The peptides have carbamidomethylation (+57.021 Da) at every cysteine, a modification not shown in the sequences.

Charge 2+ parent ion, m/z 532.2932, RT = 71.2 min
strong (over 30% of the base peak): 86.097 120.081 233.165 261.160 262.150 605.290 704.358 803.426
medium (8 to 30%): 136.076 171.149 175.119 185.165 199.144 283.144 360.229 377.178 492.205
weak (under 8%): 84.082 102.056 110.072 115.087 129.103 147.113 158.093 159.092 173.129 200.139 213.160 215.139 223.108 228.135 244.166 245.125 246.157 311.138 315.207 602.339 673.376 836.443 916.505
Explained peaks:
86.097	Imm-L/I
120.081	Imm-F
158.093	y1-NH3
171.149	int. VV-CO
175.119	y1
185.165	int. LV-CO
199.144	int. VV
213.160	int. LV
233.165	a2
245.125	y2-NH3
261.160	b2
262.150	y2
360.229	b3
377.178	y3
492.205	y4
605.290	y5
704.358	y6
803.426	y7
916.505	y8
Suggested sequence: FLVVLDDSR
Assignment confidence: 0.99
Chemical formula: C48H78N12O15 | Bond coverage: 8 of 8 | Species: Paracoccus denitrificans | Measured neutral mass: 1062.572 Da

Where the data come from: The sample originates from Paracoccus denitrificans PD1222. Sample conditions: strain: PD1222; material: cells; time: mid-exponential phase; extract: SDS lysate, tryptic peptides (SP3). enzyme=trypsin. Run on Q Exactive.